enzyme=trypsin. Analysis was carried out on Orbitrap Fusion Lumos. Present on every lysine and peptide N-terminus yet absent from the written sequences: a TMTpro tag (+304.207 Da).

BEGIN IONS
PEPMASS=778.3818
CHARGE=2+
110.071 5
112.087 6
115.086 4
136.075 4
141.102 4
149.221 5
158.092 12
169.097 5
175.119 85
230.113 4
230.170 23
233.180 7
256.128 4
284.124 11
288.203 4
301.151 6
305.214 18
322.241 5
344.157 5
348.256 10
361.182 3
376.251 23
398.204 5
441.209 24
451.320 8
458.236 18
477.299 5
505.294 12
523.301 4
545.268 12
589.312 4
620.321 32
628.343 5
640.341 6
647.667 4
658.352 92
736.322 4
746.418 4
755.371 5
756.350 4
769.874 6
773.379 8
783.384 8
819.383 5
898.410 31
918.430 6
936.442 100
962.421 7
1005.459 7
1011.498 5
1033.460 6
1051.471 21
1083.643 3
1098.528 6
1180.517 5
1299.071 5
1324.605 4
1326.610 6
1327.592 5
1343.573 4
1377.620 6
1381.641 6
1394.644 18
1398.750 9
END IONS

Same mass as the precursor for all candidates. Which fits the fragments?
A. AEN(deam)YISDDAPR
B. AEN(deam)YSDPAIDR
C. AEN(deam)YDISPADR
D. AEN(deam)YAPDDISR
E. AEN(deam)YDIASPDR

Option C: AEN(deam)YDISPADR. Matched b and y ions: 12 for A, 10 for B, 17 for C, 10 for D and 14 for E.

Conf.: high, 99%
Peak identities: immonium R-NH3 (112.087), immonium Y (136.075), int PA-CO (141.102), y1-NH3 (158.092), int PA (169.097), y1 (175.119), int SPA (256.128), int PAD (284.124), tag ion (305.214), y3-NH3 (344.157), a1 (348.256), y3 (361.182), b1 (376.251), y4-NH3 (441.209), y4 (458.236), a2 (477.299), b2 (505.294), y5 (545.268), b3 (620.321), y6-H2O (640.341), y6 (658.352), y7-H2O (755.371), y7-NH3 (756.350), precursor-NH3++ (769.874), y7 (773.379), b4 (783.384), b5 (898.410), y8-H2O (918.430), y8 (936.442), b6 (1011.498), y9-H2O (1033.460), y9 (1051.471), b7 (1098.528), y10 (1180.517), b10 (1381.641)